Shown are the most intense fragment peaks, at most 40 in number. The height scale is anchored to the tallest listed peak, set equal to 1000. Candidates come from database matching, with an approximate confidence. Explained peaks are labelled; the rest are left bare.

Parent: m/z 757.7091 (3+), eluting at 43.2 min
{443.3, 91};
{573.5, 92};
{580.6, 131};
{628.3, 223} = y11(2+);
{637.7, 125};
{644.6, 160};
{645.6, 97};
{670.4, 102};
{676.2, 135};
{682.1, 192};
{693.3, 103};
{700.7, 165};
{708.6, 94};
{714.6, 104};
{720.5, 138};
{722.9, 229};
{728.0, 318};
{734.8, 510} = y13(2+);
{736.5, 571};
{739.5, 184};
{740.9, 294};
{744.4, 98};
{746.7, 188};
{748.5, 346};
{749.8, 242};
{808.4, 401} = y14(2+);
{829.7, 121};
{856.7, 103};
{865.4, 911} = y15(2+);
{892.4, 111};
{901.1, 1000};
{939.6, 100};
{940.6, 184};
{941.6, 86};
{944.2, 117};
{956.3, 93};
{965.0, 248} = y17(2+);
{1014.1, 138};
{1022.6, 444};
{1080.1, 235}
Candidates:
1. LDDQANFNVSLTNHRGENVK, probable
Mods: none
Molecular formula: C95H151N31O34
Monoisotopic mass: 2270.1040 Da
Precursor mass error: +0.7 ppm
Explained intensity: 25%
Bonds covered: 5 of 19
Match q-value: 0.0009
Species: Mus musculus

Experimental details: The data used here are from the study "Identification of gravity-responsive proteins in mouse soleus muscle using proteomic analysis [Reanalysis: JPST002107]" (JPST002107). Species: Mus musculus. Sample details: strain: C57BL/6J; material: soleus muscle; treatment: hindlimb unloading. Digested with trypsin. Acquisition was done on LTQ Orbitrap Elite. MS2 resolution: low (0.5 m/z tolerance).